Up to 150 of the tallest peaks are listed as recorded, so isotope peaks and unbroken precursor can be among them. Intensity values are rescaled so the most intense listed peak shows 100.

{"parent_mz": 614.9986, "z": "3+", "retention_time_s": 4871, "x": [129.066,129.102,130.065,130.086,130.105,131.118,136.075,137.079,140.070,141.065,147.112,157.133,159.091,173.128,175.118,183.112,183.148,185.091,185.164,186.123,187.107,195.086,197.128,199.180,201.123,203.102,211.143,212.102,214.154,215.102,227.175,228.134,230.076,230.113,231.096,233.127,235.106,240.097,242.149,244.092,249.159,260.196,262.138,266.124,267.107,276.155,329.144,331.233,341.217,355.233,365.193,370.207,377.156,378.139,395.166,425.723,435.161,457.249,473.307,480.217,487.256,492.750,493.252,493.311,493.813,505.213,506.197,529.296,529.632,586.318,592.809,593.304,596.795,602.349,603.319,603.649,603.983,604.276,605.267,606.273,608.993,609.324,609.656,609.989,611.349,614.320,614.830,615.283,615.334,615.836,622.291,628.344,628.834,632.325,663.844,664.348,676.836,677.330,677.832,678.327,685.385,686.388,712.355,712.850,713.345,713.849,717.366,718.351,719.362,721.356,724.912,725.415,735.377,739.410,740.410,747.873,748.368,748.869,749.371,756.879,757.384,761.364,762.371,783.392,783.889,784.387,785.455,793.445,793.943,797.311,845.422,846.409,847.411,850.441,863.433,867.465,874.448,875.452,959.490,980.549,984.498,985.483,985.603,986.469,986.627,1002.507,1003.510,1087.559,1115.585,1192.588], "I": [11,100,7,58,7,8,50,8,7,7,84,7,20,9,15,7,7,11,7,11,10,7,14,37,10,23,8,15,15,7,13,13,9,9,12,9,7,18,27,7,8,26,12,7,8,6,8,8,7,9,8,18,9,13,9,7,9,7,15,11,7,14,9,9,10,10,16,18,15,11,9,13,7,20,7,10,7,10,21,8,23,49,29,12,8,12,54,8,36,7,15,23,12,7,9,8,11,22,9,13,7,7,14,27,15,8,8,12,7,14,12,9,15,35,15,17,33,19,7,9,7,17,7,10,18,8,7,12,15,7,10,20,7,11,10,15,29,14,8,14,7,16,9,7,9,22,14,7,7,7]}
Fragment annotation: 147.112: y1; 260.196: y2; 331.233: y3; 473.307: y5; 602.349: y6; 739.410: y7; 370.207: y7++; 867.465: y8; 980.549: y9; 611.349: y11++; 724.912: y14++; 793.445: y15++; 529.296: y15+++; 395.166: b3; 622.291: b6; 735.377: b7; 863.433: b8; 721.356: b13++; 756.879: b14++; 129.102: y1-H2O; 130.086: y1-NH3; 850.441: y8-NH3; 425.723: y8-NH3++; 240.097: b2-H2O; 377.156: b3-H2O; 378.139: b3-NH3; 435.161: b4-NH3; 505.213: b5-H2O; 506.197: b5-NH3; 604.276: b6-H2O; 605.267: b6-NH3; 717.366: b7-H2O; 718.351: b7-NH3; 845.422: b8-H2O; 846.409: b8-NH3; 959.490: b9-NH3; 1087.559: b10-NH3; 676.836: b12-H2O++; 677.330: b12-NH3++; 712.355: b13-H2O++; 712.850: b13-NH3++; 747.873: b14-H2O++; 748.368: b14-NH3++; 783.392: b15-H2O++; 783.889: b15-NH3++; 230.113: a2; 608.993: precursor-H2O+++; 609.324: precursor-NH3+++; 129.066: internal-GA; 195.086: internal-HG; 214.154: internal-LQ-CO; 228.134: internal-GAV; 242.149: internal-LQ; 266.124: internal-QH; 267.107: internal-EH; 341.217: internal-VLQ; 355.233: internal-LQL; 365.193: internal-HGAV; 130.105: y1-H2O iso1; 529.632: y15+++ iso1; 606.273: b6-NH3 iso1; 609.656: precursor-NH3+++ iso1; 609.989: precursor-NH3+++ iso2; 677.832: b12-NH3++ iso1; 678.327: b12-NH3++ iso2; 725.415: y14++ iso1; 740.410: y7 iso1; 748.869: b14-NH3++ iso1; 749.371: b14-NH3++ iso2; 757.384: b14++ iso1; 784.387: b15-NH3++ iso1; 793.943: y15++ iso1; 847.411: b8-NH3 iso1
Leading candidate: QEHGAVLQLQHEAAALK
Probability: 99%
Molecular formula: C80H131N25O25
Mass error: -0.4 ppm
Explained intensity: 57%
Backbone bonds with an ion: 13 of 16
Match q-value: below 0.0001

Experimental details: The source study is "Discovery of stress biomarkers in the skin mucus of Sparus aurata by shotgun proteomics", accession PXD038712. Taxonomy: Sparus aurata. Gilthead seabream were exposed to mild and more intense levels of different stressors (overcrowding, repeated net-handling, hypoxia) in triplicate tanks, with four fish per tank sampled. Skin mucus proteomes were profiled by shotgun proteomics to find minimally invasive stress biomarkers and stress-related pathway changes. Conditions of this sample: material: skin mucus; treatment: hypoxia. Peptides were generated by digestion with trypsin. Tandem mass spectra were obtained on Q Exactive.